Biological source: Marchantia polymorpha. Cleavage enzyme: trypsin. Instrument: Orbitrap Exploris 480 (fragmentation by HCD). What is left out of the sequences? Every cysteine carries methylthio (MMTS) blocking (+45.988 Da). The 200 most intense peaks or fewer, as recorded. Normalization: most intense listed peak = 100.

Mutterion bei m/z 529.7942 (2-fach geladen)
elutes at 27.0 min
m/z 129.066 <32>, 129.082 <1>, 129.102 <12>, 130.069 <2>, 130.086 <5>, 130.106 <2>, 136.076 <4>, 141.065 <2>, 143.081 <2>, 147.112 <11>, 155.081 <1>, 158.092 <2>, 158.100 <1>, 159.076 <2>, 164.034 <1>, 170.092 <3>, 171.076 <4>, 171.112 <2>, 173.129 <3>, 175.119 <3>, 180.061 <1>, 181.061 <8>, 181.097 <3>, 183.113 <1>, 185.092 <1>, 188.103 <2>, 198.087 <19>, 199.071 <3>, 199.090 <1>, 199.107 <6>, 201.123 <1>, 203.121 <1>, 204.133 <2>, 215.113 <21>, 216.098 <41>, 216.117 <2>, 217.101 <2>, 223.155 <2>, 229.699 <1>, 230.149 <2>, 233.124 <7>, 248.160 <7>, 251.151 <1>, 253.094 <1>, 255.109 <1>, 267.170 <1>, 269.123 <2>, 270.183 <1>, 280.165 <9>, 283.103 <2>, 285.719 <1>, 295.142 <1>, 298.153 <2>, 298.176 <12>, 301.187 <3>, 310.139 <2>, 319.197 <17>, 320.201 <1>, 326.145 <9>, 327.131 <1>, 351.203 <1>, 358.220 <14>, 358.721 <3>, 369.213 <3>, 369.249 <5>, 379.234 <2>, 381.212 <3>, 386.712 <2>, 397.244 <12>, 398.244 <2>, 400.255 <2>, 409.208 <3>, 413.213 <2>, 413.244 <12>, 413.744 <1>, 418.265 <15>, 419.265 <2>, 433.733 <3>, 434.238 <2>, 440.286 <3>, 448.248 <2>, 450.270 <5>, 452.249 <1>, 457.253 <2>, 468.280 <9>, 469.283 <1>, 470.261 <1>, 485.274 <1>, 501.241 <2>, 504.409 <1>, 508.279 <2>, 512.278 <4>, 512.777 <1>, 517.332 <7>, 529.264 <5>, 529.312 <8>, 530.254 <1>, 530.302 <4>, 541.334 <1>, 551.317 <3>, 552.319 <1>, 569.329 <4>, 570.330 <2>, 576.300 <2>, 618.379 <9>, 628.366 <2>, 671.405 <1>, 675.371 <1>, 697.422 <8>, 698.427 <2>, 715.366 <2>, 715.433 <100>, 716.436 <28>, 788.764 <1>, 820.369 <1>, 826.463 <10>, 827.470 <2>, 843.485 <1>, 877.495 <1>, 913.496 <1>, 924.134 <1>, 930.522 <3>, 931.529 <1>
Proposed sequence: GASQPTVVATK
Certainty: very high
PTMs: none
Chemical formula: C45H79N13O16
Calculated mass: 1057.5768 Da
Precursor error: -2.8 ppm
Matched intensity: 73%
Backbone bonds with an ion: 9 of 10
Order taken from the database: G1-A2
Peak annotations: 147.11 y1, 248.16 y2, 319.20 y3, 418.27 y4, 517.33 y5, 618.38 y6, 715.43 y7, 358.22 y7++, 843.49 y8, 930.52 y9, 129.07 b2, 216.10 b3, 129.10 y1-H2O, 130.09 y1-NH3, 230.15 y2-H2O, 301.19 y3-H2O, 400.26 y4-H2O, 697.42 y7-H2O, 826.46 y8-NH3, 413.24 y8-H2O++, 913.50 y9-NH3, 457.25 y9-NH3++, 198.09 b3-H2O, 326.15 b4-H2O, 327.13 b4-NH3, 188.10 a3, 141.07 AS-H2O internal, 159.08 AS internal, 171.11 VA internal, 173.13 TV-CO internal, 181.10 PT-H2O internal, 183.11 TV-H2O internal, 199.11 PT internal, 201.12 TV internal, 270.18 VVA internal, 280.17 PTV-H2O internal, 298.18 PTV internal, 397.24 PTVV internal, 468.28 PTVVA internal, 569.33 PTVVAT internal, 130.07 b2 iso1, 130.11 y1-H2O iso1, 199.09 b3-H2O iso1, 217.10 b3 iso1, 320.20 y3 iso1, 358.72 y7++ iso1, 398.24 PTVV internal iso1, 413.74 y8-H2O++ iso1, 419.27 y4 iso1, 469.28 PTVVA internal iso1, 570.33 PTVVAT internal iso1, 698.43 y7-H2O iso1, 716.44 y7 iso1, 827.47 y8-NH3 iso1, 931.53 y9 iso1